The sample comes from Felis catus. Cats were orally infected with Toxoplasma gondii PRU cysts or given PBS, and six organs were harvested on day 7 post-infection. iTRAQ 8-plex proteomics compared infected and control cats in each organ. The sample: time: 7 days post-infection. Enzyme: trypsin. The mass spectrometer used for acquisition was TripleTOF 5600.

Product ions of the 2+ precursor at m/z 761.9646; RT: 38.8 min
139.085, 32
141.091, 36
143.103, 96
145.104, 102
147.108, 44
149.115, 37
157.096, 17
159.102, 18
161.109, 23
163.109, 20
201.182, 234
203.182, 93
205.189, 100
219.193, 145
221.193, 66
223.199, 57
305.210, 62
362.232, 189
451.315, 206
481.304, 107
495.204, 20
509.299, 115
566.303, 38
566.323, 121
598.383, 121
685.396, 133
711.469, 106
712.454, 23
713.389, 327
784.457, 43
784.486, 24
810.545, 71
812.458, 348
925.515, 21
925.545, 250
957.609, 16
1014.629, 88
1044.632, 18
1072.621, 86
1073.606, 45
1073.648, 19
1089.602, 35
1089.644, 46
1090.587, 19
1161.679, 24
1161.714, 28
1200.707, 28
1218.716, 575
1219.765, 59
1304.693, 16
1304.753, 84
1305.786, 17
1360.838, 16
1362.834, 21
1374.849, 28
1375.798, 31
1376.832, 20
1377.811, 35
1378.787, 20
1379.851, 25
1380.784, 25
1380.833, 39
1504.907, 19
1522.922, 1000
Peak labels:
305.210,tag ion
362.232,b1
451.315,y1
481.304,a2
509.299,b2
566.323,b3
598.383,y2
685.396,a4
711.469,y3
713.389,b4
810.545,y4
812.458,b5
925.545,b6
957.609,y5
1014.629,y6
1072.621,b7
1161.714,y7
1522.922,precursor
Matches: {"(itraq8)-GFGFVLFK(itraq8)": "near certain"}
Modifications: an iTRAQ 8-plex tag on the N-terminus and an iTRAQ 8-plex tag on K8 | Monoisotopic mass: 1521.9169 Da | Precursor error: -1.5 ppm | Share of listed intensity explained: 57% | Bond coverage: 7 of 7 | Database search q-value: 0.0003